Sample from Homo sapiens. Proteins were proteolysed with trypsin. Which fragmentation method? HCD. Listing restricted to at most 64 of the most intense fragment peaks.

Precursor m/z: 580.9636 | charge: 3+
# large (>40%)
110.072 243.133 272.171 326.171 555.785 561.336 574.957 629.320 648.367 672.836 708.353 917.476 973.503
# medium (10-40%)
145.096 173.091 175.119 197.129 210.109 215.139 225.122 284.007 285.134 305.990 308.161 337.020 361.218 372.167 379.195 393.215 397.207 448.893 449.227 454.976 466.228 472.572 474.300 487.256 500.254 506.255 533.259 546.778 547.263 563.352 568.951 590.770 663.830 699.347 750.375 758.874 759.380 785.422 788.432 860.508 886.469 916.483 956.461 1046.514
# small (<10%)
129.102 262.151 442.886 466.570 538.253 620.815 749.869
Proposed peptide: [Gln->pyro-Glu]-QLTASFHSTHSSLVSR (very strong)
Modifications: cyclisation to pyroglutamate on the N-terminus
Elemental formula: C75H117N23O25
Theoretical neutral mass: 1739.8591 Da
Precursor mass error: +5.7 ppm
Backbone bonds with an ion: 14 of 15
Protein's organism: Homo sapiens
Order not fixed by the main ion series: Q1-L2
Peak assignments:
110.072  imm H
145.096  internal TA-CO
173.091  internal TA
175.119  y1
197.129  a2
215.139  internal LT
225.122  b2
262.151  y2
285.134  internal FH
308.161  b3-H2O
326.171  b3
361.218  y3
372.167  internal SFH
379.195  b4-H2O
393.215  y7++
397.207  b4
466.228  b5-H2O
472.572  y13+++
474.300  y4
487.256  y9++
506.255  y14+++
538.253  b10-H2O++
546.778  y10-H2O++
547.263  b10++
555.785  y10++
561.336  y5
574.957  p-H2O+++
590.770  b11++
620.815  y11-NH3++
629.320  y11++
648.367  y6
663.830  y12-H2O++
672.836  y12++
699.347  y13-H2O++
708.353  y13++
749.869  y14-H2O++
750.375  y14-NH3++
758.874  y14++
759.380  y14++ iso1
785.422  y7
886.469  y8
973.503  y9